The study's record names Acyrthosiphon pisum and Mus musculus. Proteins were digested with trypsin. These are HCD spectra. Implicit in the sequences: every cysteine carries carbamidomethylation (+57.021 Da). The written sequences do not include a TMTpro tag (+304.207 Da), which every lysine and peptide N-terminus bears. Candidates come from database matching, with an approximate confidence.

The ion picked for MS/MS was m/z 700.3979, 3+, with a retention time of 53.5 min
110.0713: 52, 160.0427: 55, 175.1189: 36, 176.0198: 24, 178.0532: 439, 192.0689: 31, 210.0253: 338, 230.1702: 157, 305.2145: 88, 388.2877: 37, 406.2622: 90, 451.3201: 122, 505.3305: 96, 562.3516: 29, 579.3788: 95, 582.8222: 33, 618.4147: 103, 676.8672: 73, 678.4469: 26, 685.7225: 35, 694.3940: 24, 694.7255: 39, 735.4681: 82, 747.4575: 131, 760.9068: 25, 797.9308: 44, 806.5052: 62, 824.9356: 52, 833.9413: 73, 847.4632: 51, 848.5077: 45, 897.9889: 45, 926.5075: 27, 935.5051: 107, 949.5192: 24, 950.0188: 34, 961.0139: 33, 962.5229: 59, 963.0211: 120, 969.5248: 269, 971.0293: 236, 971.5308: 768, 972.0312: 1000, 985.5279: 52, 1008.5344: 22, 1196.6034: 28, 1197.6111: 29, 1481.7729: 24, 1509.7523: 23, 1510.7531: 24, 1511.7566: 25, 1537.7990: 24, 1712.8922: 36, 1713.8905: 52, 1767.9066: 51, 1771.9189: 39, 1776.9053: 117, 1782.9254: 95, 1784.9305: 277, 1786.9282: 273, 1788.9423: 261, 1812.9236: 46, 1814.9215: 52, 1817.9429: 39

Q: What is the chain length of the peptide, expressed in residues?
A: The peptide is 13 residues long.

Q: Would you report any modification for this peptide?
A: No.

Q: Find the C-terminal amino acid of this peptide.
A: K (lysine).

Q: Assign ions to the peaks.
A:
305.2145  whole tag
406.2622  b(1)
451.3201  y(1)
505.3305  b(2)
562.3516  y(2)-NH3
579.3788  y(2)
582.8222  b(7)++
618.4147  b(3)
676.8672  y(9)++
678.4469  y(3)
694.3940  parent-H2O+++
694.7255  parent-NH3+++
735.4681  y(4)
747.4575  b(4)
760.9068  b(11)++
797.9308  y(11)++
806.5052  y(5)
824.9356  b(12)++
847.4632  y(12)++
848.5077  b(5)
1008.5344  b(6)
1481.7729  y(10)

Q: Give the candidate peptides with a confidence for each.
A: TVIETCREAGVQK (near certain, 99%)

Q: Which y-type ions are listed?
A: y1, y2, y3, y4, y5, y9, y10, y11 and y12.

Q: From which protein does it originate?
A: Sterol-4-alpha-carboxylate 3-dehydrogenase, decarboxylating (Nsdhl, Q9R1J0, Mus musculus), residues 116 to 128.

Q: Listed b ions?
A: b1, b2, b3, b4, b5, b6, b7, b11 and b12.